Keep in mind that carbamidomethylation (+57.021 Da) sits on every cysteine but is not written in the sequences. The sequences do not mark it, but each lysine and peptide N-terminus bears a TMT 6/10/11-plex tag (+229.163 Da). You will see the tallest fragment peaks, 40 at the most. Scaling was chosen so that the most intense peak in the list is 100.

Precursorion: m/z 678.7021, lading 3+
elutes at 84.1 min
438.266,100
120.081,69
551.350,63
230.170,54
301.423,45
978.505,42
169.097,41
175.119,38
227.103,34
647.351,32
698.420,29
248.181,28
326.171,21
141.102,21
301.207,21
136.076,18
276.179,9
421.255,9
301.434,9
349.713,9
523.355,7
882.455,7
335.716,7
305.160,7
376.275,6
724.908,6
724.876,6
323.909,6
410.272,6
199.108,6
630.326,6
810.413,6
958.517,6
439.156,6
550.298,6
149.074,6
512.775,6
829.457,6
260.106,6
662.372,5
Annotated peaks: 175.119 -> y1+, 421.255 -> y3+, 550.298 -> y4+, 647.351 -> y5+, 810.413 -> y6+, 978.505 -> y8+, 301.207 -> b1+, 438.266 -> b2+, 551.350 -> b3+, 276.179 -> b3++, 698.420 -> b4+, 349.713 -> b4++, 829.457 -> b5+, 305.160 -> y2-NH3+, 630.326 -> y5-NH3+, 410.272 -> a2+, 523.355 -> a3+, 141.102 -> int PA-CO, 169.097 -> int PA, 199.108 -> int PE-CO, 227.103 -> int PE, 260.106 -> int MQ, 326.171 -> int PEV, 120.081 -> F immonium, 136.076 -> Y immonium, 230.170 -> intact tag
Putative peptide: AHLFMQVPAYPEVFR
Estimated confidence: 99%
Modifications: only the fixed ones; Formula: C94[13C]4H145N22[15N]O22S; Backbone bonds with an ion: 11 of 14; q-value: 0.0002; Protein match: Pleckstrin homology domain-containing family A member 6 (Plekha6, Q7TQG1); Position in protein: 577-591; Taxon: Mus musculus; Neutral mass: 2033.084 Da

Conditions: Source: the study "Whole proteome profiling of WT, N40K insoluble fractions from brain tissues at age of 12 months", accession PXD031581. Organism of origin: Mus musculus. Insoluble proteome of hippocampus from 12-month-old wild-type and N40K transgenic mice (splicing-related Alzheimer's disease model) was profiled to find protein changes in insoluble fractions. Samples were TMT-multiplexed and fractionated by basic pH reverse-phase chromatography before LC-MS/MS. Conditions of this sample: run type: fraction series; material: hippocampus; time: 12 months of age; extract: RIPA-insoluble fraction (8 M urea, 2% SDS); tmt mix: wild type and N40K transgenic; fraction: 36. The enzyme used for digestion was trypsin. Fragment spectra were generated by HCD and measured on Q Exactive HF.